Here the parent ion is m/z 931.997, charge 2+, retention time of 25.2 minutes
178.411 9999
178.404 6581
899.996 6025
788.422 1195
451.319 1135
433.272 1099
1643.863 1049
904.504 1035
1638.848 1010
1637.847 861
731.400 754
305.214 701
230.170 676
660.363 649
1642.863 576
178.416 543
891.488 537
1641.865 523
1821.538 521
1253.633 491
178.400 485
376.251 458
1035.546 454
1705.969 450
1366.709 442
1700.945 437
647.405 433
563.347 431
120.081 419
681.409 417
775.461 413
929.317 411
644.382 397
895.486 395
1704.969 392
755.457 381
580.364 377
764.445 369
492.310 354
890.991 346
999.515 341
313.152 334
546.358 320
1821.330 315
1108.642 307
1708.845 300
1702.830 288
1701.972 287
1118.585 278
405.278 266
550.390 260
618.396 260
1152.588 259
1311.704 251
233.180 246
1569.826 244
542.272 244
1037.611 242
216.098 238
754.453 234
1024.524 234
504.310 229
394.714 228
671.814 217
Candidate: [+304.2071]-QLTQEMM[+15.9949]TEK[+304.2071]
ID confidence: high, 85%
Mods: a TMTpro tag on the N-terminus, oxidation on M7 and a TMTpro tag on K10
Formula: C66[13C]14H137N15[15N]4O26S2
Theoretical neutral mass: 1861.9775 Da
Cleavages seen: 9 of 9
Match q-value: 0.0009
Species: Homo sapiens
Precursor neutral mass: 1861.979 Da
Peak identities: 305.214: cleaved tag, 405.278: a1, 433.272: b1, 451.319: y1, 546.358: b2, 580.364: y2, 647.405: b3, 681.409: y3, 764.445: y4-CH4SO, 775.461: b4, 895.486: y5-CH4SO, 899.996: parent-CH4SO^2, 904.504: b5, 1024.524: y6-CH4SO, 1035.546: b6, 1118.585: b7-CH4SO, 1152.588: y7-CH4SO, 1253.633: y8-CH4SO

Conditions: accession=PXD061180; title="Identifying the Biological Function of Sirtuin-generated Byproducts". organism=Homo sapiens. The sample: strain: HCT116; material: cell lysate; extract: soluble fraction after 48-58 °C heat gradient; multiplexed treatments: water control, O-acetyl-ADP-ribose, ADP-ribose, nicotinamide, NAD, AMP (1 mM each). Protease used: trypsin. The instrument in this experiment was Orbitrap Fusion Lumos; ions were fragmented by HCD.